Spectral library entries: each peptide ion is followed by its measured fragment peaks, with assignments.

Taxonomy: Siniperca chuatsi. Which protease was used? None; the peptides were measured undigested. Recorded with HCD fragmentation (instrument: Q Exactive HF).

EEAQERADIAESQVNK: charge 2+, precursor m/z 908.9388
100.988 91
100.997 66
101.044 86
101.053 65
101.071 106 "Q immonium"
101.100 47
101.108 39 "K immonium"
102.055 66 "a_1"
129.102 518 "y_1-H2O"
130.086 96 "y_1-NH3"
147.113 271 "y_1"
169.097 51
199.071 27
200.103 28 "int. AQ"
201.087 109 "int. EA"
209.092 78
214.119 41 "int. VN"
216.098 196 "int. SQ"
226.119 243
227.101 45
227.220 27
227.345 33
228.134 28 "int. QV"
231.098 45 "a_2"
241.082 52 "b_2-H2O"
243.145 102 "y_2-H2O"
244.129 217 "y_2-NH3"
259.092 78 "b_2"
261.156 999 "y_2"
270.109 39 "int. AES-H2O"
288.119 34 "int. AES"
298.140 42
312.119 44 "b_3-H2O"
315.166 48 "int. SQV"
325.188 40
327.131 49 "int. ESQ-H2O"
329.146 32 "int. EAQ"
330.131 29 "b_3"
343.198 36 "y_3-NH3"
345.142 34 "int. ESQ"
360.224 341 "y_3"
416.180 28 "int. AESQ"
430.196 36
470.273 32 "y_4-H2O"
471.256 53 "y_4-NH3"
488.284 63 "y_4"
512.740 35 "b_9-H2O^2"
521.744 53 "b_9^2"
548.258 61 "b_10-H2O^2"
557.258 72 "b_10^2"
558.287 40 "y_5-NH3"
575.315 297 "y_5"
615.827 41 "y_11^2"
621.783 124 "b_11^2"
656.295 89 "b_12-H2O^2"
664.814 44
665.302 81 "b_12^2"
673.811 51
704.357 79 "y_6"
720.322 43 "b_13-H2O^2"
729.328 62 "b_13^2"
743.331 62 "b_6"
744.353 29
775.395 123 "y_7"
778.860 51 "b_14^2"
779.892 210 "y_14^2"
814.372 33 "b_7"
835.903 29 "y_15-NH3^2"
844.418 78 "y_15^2"
888.477 144 "y_8"
891.423 72
899.932 395 "p-H2O^2"
900.430 591 "p-NH3^2"
911.380 57 "b_8-H2O"
929.395 311 "b_8"
966.027 53
1003.500 30 "y_9"
1024.472 76 "b_9-H2O"
1042.479 224 "b_9"
1050.067 45
1074.540 43 "y_10"
1085.519 27 "a_10"
1095.507 44 "b_10-H2O"
1113.514 211 "b_10"
1214.569 48 "a_11"
1224.551 51 "b_11-H2O"
1230.652 31 "y_11"
1242.560 321 "b_11"
1311.592 70 "b_12-H2O"
1329.597 138 "b_12"
1429.649 76 "a_13"
1439.636 40 "b_13-H2O"
1440.646 46 "b_13-H2O 13C"
1457.648 240 "b_13"
1459.629 65
1528.730 151 "a_14"
1556.720 229 "b_14"
1670.753 68 "b_15"
1671.750 101 "b_15 13C"
1688.760 28
Match confidence: very high

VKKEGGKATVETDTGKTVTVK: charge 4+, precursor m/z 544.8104
101.108 13 "K immonium"
102.055 38 "E immonium"
110.072 24
129.102 999 "y_1-H2O"
130.050 16
130.087 106 "y_1-NH3"
141.102 13
147.077 12
147.113 163 "y_1"
155.118 17
159.076 12 "int. TG"
167.118 13
173.093 20 "int. AT"
173.129 82 "int. TV-CO"
183.113 15 "int. TV-H2O"
183.150 16
186.124 39 "int. GK"
201.123 62 "int. TV"
211.144 12 "b_2-NH3"
216.352 14
217.082 21 "int. TD"
228.171 67 "b_2"
229.119 24 "int. VE"
240.134 31 "int. KE-H2O"
246.181 45 "y_2"
254.150 14
257.196 23 "int. KK"
258.145 11 "int. KE"
314.692 15
347.228 40 "y_3"
364.226 33 "b_7^2"
366.734 31 "y_7^2"
383.232 12
390.738 21 "b_8-H2O^2"
399.744 21 "b_8^2"
408.254 14 "y_8-H2O^2"
417.258 132 "y_8^2"
425.213 12
446.297 18 "y_4"
450.271 24 "b_9^2"
474.771 12 "y_9^2"
485.310 12 "b_4"
499.805 17 "b_10^2"
500.286 47
501.279 13
508.287 15
515.278 15
515.790 35
516.040 14
520.043 31 "y_20^4"
520.293 33 "y_20^4 13C"
525.294 57 "y_10^2"
526.296 86
534.053 13
540.304 33 "p-H2O^4"
540.559 34 "p-NH3^4"
540.686 11
541.073 21
547.346 78 "y_5"
553.311 30
559.290 12
564.325 19 "b_11^2"
565.321 14
571.322 18
580.814 25 "y_11-H2O^2"
589.816 48 "y_11^2"
601.654 28
607.656 24 "y_18^3"
611.334 12
614.843 13 "b_12^2"
622.831 17
628.382 22
638.683 23
639.351 55 "y_12^2"
643.332 17
644.353 36 "b_19^3"
644.686 54 "b_19^3 13C"
650.357 122 "y_19^3"
672.363 55 "b_13^2"
675.445 13 "y_6"
680.868 13 "y_13-H2O^2"
681.383 12
685.359 12
687.388 19
689.875 42 "y_13^2"
693.056 33 "y_20^3"
693.386 52 "y_20^3 13C"
702.364 12
725.393 29 "y_14^2"
732.461 38 "y_7"
833.517 30 "y_8"
846.966 15
900.490 15
901.974 15 "y_18-H2O^2"
902.480 19 "y_18-H2O^2 13C"
910.988 21 "y_18^2"
948.532 27 "y_9"
1049.584 35 "y_10"
1116.558 13
1178.632 23 "y_11"
Match confidence: very high

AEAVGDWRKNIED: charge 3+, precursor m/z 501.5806
101.071 37
102.055 390 "E immonium"
110.072 140
115.087 62
116.071 69
120.081 127
127.087 32
129.066 34
129.102 999
130.050 39
130.086 68
132.102 41
134.045 44 "y_1"
136.076 233
141.102 42
143.082 29
143.118 496
147.113 108
148.061 30
155.081 305
159.076 37
159.092 51 "W immonium"
169.097 28
170.092 36
171.113 204
173.092 910 "a_2"
173.128 105
183.077 36 "b_2-H2O"
183.149 223
185.092 35
186.124 41
187.108 33
195.113 31
197.129 49
199.108 68
199.180 64
200.139 44
201.087 619 "b_2"
201.121 126
202.064 49
211.144 109
213.087 52
215.138 48
226.155 34
227.102 44
228.135 47 "int. AVG"
229.119 38
235.109 31
240.134 67
243.133 50
245.076 177 "y_2-H2O"
247.108 80
256.645 32
258.145 84
263.088 29 "y_2"
265.119 76
272.124 137 "b_3"
276.157 28
293.114 32
400.232 34
413.215 50
414.231 45
459.739 33
464.242 59
471.272 69
480.749 213 "y_7^2"
485.272 36 "int. KNIE"
486.258 38
506.789 70
512.284 37
529.266 28
535.786 33
549.786 29
558.272 33
562.302 32
565.302 44
566.772 213 "y_9^2"
571.311 48
573.319 30
585.307 51
615.328 30
616.306 149 "y_10^2"
621.843 60
627.309 49
642.832 45
643.322 70
651.825 283 "y_11^2"
678.384 45
698.406 28
707.343 33 "y_12-H2O^2"
716.352 62 "y_12^2"
726.912 36
727.416 49
755.402 36
827.453 37
870.455 38
918.471 47
960.487 88 "y_7"
999.496 45
1132.542 129 "y_9"
Match confidence: very high

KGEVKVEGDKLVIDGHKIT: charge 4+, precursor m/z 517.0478
102.055 80 "y_1-H2O"
110.072 95 "H immonium"
120.066 193 "y_1"
129.102 999
141.103 54
169.097 89 "b_2-NH3"
185.165 124
195.088 48
201.123 53
213.160 41
215.934 46
226.118 37
228.171 41
229.118 40
231.098 46
233.149 81 "y_2"
241.083 48
266.161 65
278.166 69 "y_5^2"
298.139 106 "b_3-NH3"
303.685 37
310.115 73 "int. DGH"
312.690 58 "b_6-NH3^2"
315.167 53 "b_3"
323.182 100 "int. GHK"
361.243 79 "y_3"
369.170 65
380.221 51
383.548 39
385.896 50
386.239 73 "a_4"
389.555 53
396.222 44 "b_4-H2O"
397.207 69 "b_4-NH3"
413.244 165
414.235 129 "b_4"
418.919 128
422.576 43
423.193 57
436.266 89 "int. GHKI"
438.210 157 "int. DGHK"
450.937 100
454.757 68
455.005 82
456.613 101
459.262 42
471.753 40 "b_9^2"
483.027 58
483.277 85
487.281 41
487.533 51
487.785 41
498.301 53 "y_4"
512.791 82 "p-NH3^4"
513.042 75 "p-NH3^4 13C"
513.298 149
514.294 52
519.282 64
522.267 42
527.280 83 "b_10-NH3^2"
533.282 78
535.796 174 "b_10^2"
542.331 109 "b_5"
551.294 340
555.326 84 "y_5"
562.980 85
568.983 57 "b_16^3"
569.311 72
569.826 43
574.823 41
577.821 51
578.336 77
583.333 94 "b_11-H2O^2"
583.827 121 "b_11-NH3^2"
592.339 171 "b_11^2"
597.330 51
606.004 39
606.346 47
606.673 62
611.681 82 "b_17^3"
612.347 47
614.350 43
614.671 40
620.335 94
624.341 49
633.358 55 "b_12-NH3^2"
641.869 70 "b_12^2"
642.360 120
646.361 122 "y_18^3"
650.361 95
653.357 79
664.378 115
665.373 54
670.350 160 "y_6"
677.370 58
763.445 100
783.434 110 "y_7"
852.967 48 "b_16^2"
882.498 45 "y_8"
942.486 94 "b_9"
Match confidence: very high

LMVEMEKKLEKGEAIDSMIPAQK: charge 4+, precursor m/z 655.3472
101.071 68 "Q immonium"
102.055 83 "E immonium"
104.053 223 "M immonium"
110.071 71
116.071 57
120.081 147
129.102 484 "y_1-H2O"
130.050 33
130.086 33 "y_1-NH3"
132.102 29
136.076 126
141.102 37 "int. PA-CO"
143.118 30
147.077 31
147.113 70 "y_1"
148.061 31
157.134 37
159.077 55 "int. GE-CO"
169.098 79 "int. PA"
169.134 438
171.149 32
173.092 67 "int. EA-CO"
173.129 34
186.124 34 "int. KG"
187.071 31 "int. GE"
187.108 28
191.085 32 "int. SM-CO"
197.129 30
199.071 34
199.108 29
199.181 34
201.088 41 "int. EA"
201.123 106 "int. VE-CO"
202.064 29
203.122 50
213.088 44
215.139 31
217.083 53
217.137 440 "a_2"
219.080 33 "int. SM"
222.135 130 "y_4^2"
229.119 104 "int. VE"
235.108 33
240.134 89
245.078 36
245.132 225 "b_2"
257.161 57 "y_2-H2O"
258.109 35 "int. GEA"
258.145 111 "y_2-NH3"
261.091 37 "int. EM"
269.161 38
275.172 117 "y_2"
279.098 28
297.156 187 "int. PAQ"
315.167 42 "int. EKG"
316.097 31
344.200 39 "b_3"
346.210 82 "y_3"
360.158 44 "int. MVE"
425.249 29 "y_4-H2O"
426.237 29 "y_4-NH3"
443.261 999 "y_4"
445.261 33
556.346 191 "y_5"
567.982 28
594.030 35
607.845 31
629.336 29
686.863 76
687.372 84
716.379 34
729.404 63
730.385 36
743.402 81
747.389 29
751.382 35
752.387 41
753.395 49
759.389 58
774.420 90 "y_7"
786.409 33
792.081 107 "y_21^3"
795.399 35
800.913 61
808.924 86 "b_14^2"
836.100 63
844.433 39
865.457 44 "b_15^2"
866.443 38
889.445 112 "y_8"
909.956 56
922.985 42 "b_16^2"
923.474 38
943.499 30
957.490 45 "b_17-H2O^2"
966.495 130 "b_17^2"
967.987 40
994.512 46
1023.006 41 "b_18-H2O^2"
1032.011 122 "b_18^2"
Match confidence: very high